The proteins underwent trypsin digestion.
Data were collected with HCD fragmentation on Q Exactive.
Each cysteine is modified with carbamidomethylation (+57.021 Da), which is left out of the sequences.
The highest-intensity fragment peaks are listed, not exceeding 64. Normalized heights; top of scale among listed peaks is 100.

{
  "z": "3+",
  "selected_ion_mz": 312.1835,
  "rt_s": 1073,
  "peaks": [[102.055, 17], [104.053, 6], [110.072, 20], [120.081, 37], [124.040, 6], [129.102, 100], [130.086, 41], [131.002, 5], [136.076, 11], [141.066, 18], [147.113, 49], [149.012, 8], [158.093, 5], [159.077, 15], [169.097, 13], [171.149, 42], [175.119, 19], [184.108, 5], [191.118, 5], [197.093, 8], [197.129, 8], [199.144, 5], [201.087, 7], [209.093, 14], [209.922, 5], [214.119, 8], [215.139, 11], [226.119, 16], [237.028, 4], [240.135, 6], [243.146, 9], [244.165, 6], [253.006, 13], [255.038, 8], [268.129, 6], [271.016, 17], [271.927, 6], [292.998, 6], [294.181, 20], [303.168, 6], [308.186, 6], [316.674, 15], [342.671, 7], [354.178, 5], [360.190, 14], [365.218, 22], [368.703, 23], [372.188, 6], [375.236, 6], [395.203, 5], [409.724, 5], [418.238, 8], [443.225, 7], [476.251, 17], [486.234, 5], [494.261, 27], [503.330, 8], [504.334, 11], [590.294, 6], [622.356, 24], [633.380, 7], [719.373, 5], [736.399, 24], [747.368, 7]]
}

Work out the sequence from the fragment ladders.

Charge 3+ and m/z 312.1835 put the neutral mass of the precursor at 933.529 Da.

y series (read from the C-terminus; start 19.018, water plus a proton):
y1 147.113: +128.095 = K
y2 294.181: +147.068 = F
y3 365.218: +71.037 = A
y4 494.261: +129.043 = E
y5 622.356: +128.095 = K
y6 736.399: +114.043 = N
Last y ion to whole peptide (MH+): 198.14 = perhaps V + V

Together the steps give [gap 198.14]NKEAFK, with each open stretch written as its mass.

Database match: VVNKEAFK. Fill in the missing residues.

Gap 198.14 -> VV (198.137)
Whole peptide: calculated 933.528 Da, measured 933.529.

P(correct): 99%
Matched peaks: y1-H2O (129.102), y1 (147.113), a2 (171.149), y1-NH3 (130.086), Imm-F (120.081), y4 (494.261), y6 (736.399), y5 (622.356), y6 2+ (368.703), y3 (365.218), y2 (294.181), Imm-E (102.055), y4-H2O (476.251), y6-NH3 2+ (360.190), internal NK (243.146), y7 2+ (418.238), internal VN (214.119), internal EA (201.087), internal NKEA (443.225), internal NKE (372.188), y5-NH3 2+ (303.168), b2 (199.144), y6-NH3 (719.373), y7-NH3 2+ (409.724), internal NKE-H2O (354.178)